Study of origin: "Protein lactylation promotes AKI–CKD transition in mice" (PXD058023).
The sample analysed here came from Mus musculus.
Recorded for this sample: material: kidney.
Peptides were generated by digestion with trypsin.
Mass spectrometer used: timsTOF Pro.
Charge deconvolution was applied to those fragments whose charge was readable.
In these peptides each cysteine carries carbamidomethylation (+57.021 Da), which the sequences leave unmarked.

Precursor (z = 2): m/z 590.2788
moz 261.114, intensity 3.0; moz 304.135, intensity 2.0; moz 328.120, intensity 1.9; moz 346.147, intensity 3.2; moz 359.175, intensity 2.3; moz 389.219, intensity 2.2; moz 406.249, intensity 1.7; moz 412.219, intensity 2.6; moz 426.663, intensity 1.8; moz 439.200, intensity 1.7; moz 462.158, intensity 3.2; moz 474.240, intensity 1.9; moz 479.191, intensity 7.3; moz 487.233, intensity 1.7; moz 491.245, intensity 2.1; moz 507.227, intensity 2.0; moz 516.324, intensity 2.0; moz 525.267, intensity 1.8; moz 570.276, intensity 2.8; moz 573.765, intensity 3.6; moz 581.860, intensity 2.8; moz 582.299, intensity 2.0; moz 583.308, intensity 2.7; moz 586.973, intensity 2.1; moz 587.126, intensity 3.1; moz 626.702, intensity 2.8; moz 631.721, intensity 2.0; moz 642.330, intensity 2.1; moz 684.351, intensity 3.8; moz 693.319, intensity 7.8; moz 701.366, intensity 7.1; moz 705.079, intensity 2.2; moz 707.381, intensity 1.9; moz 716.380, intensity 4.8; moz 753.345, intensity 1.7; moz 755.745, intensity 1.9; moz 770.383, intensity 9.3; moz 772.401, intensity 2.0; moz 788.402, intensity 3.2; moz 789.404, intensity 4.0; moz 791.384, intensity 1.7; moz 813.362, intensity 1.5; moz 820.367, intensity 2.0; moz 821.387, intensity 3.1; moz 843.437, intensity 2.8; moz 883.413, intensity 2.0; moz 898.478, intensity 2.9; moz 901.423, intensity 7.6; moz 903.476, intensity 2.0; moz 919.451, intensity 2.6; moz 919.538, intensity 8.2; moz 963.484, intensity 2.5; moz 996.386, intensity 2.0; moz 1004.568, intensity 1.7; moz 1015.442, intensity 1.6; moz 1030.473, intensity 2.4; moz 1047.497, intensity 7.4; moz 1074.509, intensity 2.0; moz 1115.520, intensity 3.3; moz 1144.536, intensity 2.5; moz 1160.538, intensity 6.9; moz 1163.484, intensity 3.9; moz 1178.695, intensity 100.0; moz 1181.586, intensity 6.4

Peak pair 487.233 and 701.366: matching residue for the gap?
The residue matching the gap of 214.133 is lysine (K) with hydroxyisobutyrylation, residue mass 214.132.

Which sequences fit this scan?
LNMQK[hydroxyisobutyryl]SMQN [0.90]

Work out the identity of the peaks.
261.11: y(2), 359.18: b(3), 462.16: y(4)-NH3, 474.24: int. MQK[hydroxyisobutyryl], 479.19: y(4), 487.23: b(4), 684.35: b(5)-NH3, 693.32: y(5), 701.37: b(5), 770.38: b(6)-H2O, 788.40: b(6), 821.39: y(6), 901.42: b(7)-H2O, 919.45: b(7), 1030.47: b(8)-NH3, 1047.50: b(8)

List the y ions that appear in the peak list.
y2, y4, y5 and y6.

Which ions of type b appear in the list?
b3, b4, b5, b6, b7 and b8.

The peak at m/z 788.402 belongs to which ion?
You are looking at b(6) at m/z 788.402, which corresponds to the first 6 residues (LNMQKS), charge 1+.

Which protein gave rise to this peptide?
Succinate dehydrogenase [ubiquinone] flavoprotein subunit, mitochondrial (Sdha, Q8K2B3), residues 513 to 521.